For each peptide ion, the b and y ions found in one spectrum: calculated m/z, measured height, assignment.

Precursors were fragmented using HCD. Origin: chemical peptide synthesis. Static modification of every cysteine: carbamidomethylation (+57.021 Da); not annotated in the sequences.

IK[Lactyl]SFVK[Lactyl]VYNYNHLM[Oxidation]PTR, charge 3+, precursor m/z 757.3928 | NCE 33
175.119:34 y1
201.123:21 b3^2+
314.207:100 b2
373.219:88 y3
385.703:6 y6^2+
401.239:49 b3
520.255:28 y4
524.256:6 y8^2+
548.308:5 b4
581.277:7 y9^2+
633.339:29 y5
647.376:7 b5
662.809:20 y10^2+
712.343:25 y11^2+
770.398:17 y6
812.401:29 y12^2+
847.492:6 b6
861.935:12 y13^2+
884.441:26 y7
935.469:7 y14^2+
978.985:16 y15^2+
1047.504:21 y8
1048.530:13 b16^2+
1161.547:27 y9
1324.610:83 y10
1423.679:42 y11
1623.795:17 y12

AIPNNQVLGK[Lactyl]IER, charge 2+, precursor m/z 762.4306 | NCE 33
175.119:16 y1
185.128:4 b2
304.162:9 y2
394.237:1 y6^2+
396.224:1 b4
417.246:13 y3
507.801:1 y8^2+
510.267:1 b5
564.822:1 y9^2+
617.362:8 y4
621.844:1 y10^2+
670.370:47 y11^2+
674.383:69 y5
675.375:18 b12^2+
726.912:1 y12^2+
737.394:1 b7
787.467:100 y6
886.536:59 y7
1014.594:26 y8
1128.637:48 y9
1242.680:29 y10
1339.733:36 y11

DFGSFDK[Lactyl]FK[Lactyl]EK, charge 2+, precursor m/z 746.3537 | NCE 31
147.113:26 y1
263.103:100 b2
276.155:26 y2
320.124:43 b3
407.156:15 b4
412.232:4 y5^2+
435.187:1 b7^2+
469.745:2 y6^2+
476.271:59 y3
543.279:11 y7^2+
554.225:4 b5
586.795:1 y8^2+
615.306:7 y9^2+
623.340:54 y4
669.251:1 b6
688.840:3 y10^2+
823.456:50 y5
869.368:1 b7
938.483:61 y6
1016.436:2 b8
1085.551:48 y7
1172.583:24 y8
1216.552:1 b9
1229.605:46 y9
1345.595:1 b10

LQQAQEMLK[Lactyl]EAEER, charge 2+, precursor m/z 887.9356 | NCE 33
175.119:33 y1
242.150:75 b2
304.162:28 y2
370.208:34 b3
433.204:16 y3
441.246:15 b4
504.241:41 y4
569.304:5 b5
633.284:42 y5
698.347:3 b6
703.335:5 y11^2+
829.387:3 b7
833.400:67 y6
946.484:66 y7
1077.525:78 y8
1206.567:83 y9
1334.626:84 y10
1405.663:100 y11
1533.721:62 y12